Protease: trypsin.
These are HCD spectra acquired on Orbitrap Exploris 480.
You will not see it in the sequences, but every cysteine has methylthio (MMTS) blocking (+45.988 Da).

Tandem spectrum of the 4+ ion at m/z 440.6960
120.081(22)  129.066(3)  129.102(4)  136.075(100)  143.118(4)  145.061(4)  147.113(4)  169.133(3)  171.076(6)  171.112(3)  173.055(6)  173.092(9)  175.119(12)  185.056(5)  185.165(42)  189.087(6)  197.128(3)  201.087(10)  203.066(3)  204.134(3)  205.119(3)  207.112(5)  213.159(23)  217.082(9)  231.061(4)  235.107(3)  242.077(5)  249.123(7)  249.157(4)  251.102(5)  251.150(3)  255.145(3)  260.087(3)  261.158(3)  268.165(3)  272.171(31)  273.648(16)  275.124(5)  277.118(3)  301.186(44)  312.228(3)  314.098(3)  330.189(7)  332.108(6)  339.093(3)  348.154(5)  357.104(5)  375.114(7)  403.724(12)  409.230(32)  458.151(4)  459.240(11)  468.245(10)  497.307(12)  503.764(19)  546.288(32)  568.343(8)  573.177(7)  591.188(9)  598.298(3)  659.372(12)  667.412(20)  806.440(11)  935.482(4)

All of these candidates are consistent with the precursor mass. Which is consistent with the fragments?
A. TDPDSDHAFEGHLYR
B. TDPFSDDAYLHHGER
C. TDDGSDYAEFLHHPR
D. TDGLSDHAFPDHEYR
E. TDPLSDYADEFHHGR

C: TDDGSDYAEFLHHPR. b and y ions that find a matching peak: 2 for A, 2 for B, 16 for C, 2 for D and 2 for E.

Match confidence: almost certain
Annotation:
- y1 +R, 175.119
- y2 +P, 272.171
- y3 +H, 409.230
- y3(2+), 205.119
- y4 +H, 546.288
- y4(2+), 273.648
- y5 +L, 659.372
- y5(2+), 330.189
- y6 +F, 806.440
- y6(2+), 403.724
- y7 +E, 935.482
- y7(2+), 468.245
- y8(2+) +A, 503.764
- b2 +TD, 217.082
- b3 +D, 332.108
- b6 +GSD, 591.188
- y2-NH3, 255.145
- y7-H2O(2+), 459.240
- b3-H2O, 314.098
- b5-H2O, 458.151
- b6-H2O, 573.177
- a2, 189.087
- int. GS, 145.061
- int. DG, 173.055
- int. AE-CO, 173.092
- int. SD-H2O, 185.056
- int. AE, 201.087
- int. SD, 203.066
- int. YA-CO, 207.112
- int. DD, 231.061
- int. YA, 235.107
- int. DGS-H2O, 242.077
- int. EF-CO, 249.123
- int. LH, 251.150
- int. DGS, 260.087
- int. FL, 261.158
- int. HH, 275.124
- int. EF, 277.118
- int. AEF, 348.154
- int. DDGS, 375.114
- immonium F, 120.081
- immonium Y, 136.075